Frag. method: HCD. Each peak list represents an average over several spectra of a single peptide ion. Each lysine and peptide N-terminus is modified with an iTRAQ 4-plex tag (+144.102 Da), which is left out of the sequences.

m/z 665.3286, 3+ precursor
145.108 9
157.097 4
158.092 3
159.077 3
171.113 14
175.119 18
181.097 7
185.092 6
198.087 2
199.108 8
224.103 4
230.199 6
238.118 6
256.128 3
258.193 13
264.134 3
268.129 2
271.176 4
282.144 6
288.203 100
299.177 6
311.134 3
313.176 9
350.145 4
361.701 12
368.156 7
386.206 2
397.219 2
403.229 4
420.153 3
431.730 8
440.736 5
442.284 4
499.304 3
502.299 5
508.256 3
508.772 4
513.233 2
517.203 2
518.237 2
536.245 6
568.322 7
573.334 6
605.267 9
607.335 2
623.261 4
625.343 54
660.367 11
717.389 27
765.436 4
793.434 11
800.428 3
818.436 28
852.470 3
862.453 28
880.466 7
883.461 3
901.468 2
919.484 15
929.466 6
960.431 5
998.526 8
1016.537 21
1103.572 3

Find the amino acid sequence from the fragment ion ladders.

The neutral mass of the precursor (m/z 665.3286, 3+) is 1992.964 Da.

y ladder from the C-terminus, baseline water + proton = 19.018:
y1 175.119: +156.101 = R
y2 288.203: +113.084 = L/I
y3 403.229: +115.026 = D
y4 502.299: +99.070 = V
y5 573.334: +71.035 = A
y6 660.367: +87.033 = S
y7 717.389: +57.022 = G
y8 818.436: +101.047 = T
y9 919.484: +101.048 = T
y10 1016.537: +97.053 = P
y11 1103.572: +87.035 = S
From: last y ion; to: whole peptide (MH+); difference: 890.40 = a gap of unknown composition

Beginning at a proton (1.007), read the b ions from the N-terminus:
b1 258.193: +257.186 = L/I with the terminal +144.10
b? 499.304: +241.111 = a gap of unknown composition

Across the two ladders, b 499.304 to the complement of y 1103.572: 392.10 = a gap of unknown composition

That gives L(241.111 Da)(392.10 Da)SPTTGSAVDLR; these steps do not settle the rest. Each L may be isoleucine.

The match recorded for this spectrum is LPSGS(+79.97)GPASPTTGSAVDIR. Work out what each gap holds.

241.111 Da is PSG, whose residues add up to 241.106.
392.10 Da is S(+79.97)GPA, whose residues add up to 392.110.
The whole peptide comes to 1992.964 Da, against 1992.964 measured.

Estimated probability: 98%
Peak labels:
y2	288.203
b6-H3PO4	625.343
y8	818.436
y7	717.389
y10	1016.537
y1	175.119
y9	919.484
int. AV	171.113
b1	258.193
b8-H3PO4	793.434
y6	660.367
tag ion	145.108
int. PT	199.108
y10-H2O	998.526
b5-H3PO4	568.322
int. PT-H2O	181.097
b9-H3PO4	880.466
int. PS	185.092
int. PAS-H2O	238.118
a1	230.199
y5	573.334
y4	502.299
b9-H2O	960.431
int. PS-CO	157.097
y3	403.229
y2-NH3	271.176
y10²⁺	508.772
b4	499.304
int. PAS	256.128
int. AS	159.077
y11	1103.572
y1-NH3	158.092
y8-H2O	800.428
y9-H2O	901.468
y16³⁺	518.237
y3-NH3	386.206